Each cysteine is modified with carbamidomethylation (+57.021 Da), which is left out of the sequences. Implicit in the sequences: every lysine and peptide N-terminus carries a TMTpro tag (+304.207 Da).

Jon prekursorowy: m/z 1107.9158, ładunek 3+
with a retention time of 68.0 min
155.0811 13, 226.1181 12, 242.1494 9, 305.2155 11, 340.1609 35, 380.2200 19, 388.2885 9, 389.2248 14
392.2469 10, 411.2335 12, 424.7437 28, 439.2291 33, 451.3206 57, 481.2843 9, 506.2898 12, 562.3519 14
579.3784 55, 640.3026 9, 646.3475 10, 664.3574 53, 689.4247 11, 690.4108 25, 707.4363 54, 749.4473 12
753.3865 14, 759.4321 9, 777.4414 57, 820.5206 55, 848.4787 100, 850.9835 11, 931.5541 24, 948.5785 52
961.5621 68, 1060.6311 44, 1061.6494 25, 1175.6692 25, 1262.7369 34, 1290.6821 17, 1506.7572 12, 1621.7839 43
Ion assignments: 451.3206 -> y1 +K, 579.3784 -> y2 +Q, 707.4363 -> y3 +Q, 820.5206 -> y4 +L, 948.5785 -> y5 +Q, 1262.7369 -> y8 +SNI, 850.9835 -> y13++, 392.2469 -> b1 +S, 506.2898 -> b2 +N, 664.3574 -> b4 +GT, 777.4414 -> b5 +I, 848.4787 -> b6 +A, 961.5621 -> b7 +L, 1060.6311 -> b8 +V, 1290.6821 -> b10 +DD, 1506.7572 -> b12 +SE, 1621.7839 -> b13 +D, 562.3519 -> y2-NH3, 689.4247 -> y3-H2O, 690.4108 -> y3-NH3, 931.5541 -> y5-NH3, 646.3475 -> b4-H2O, 759.4321 -> b5-H2O, 749.4473 -> a5, 155.0811 -> int. PG, 226.1181 -> int. PGA, 242.1494 -> int. IQ, 340.1609 -> int. PGAN, 439.2291 -> int. PGANV, 305.2155 -> tag ion
Possible identities:
1. SNGTIALVDDSEDPGANVSNIQLQQK, probability 99%
Molecular formula: C128[13C]14H235N35[15N]4O51
Theoretical neutral mass: 3320.7345 Da
Error: -2.7 ppm
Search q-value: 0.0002
Organism: Homo sapiens
Stretches of unproven order: G3-T4, S11-E12, P14-V18, S19-I21

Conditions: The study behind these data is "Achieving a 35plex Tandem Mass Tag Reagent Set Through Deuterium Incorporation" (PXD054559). The sample under study is from Homo sapiens. The sample: material: cells. Cleaved with trypsin. Fragmentation = HCD.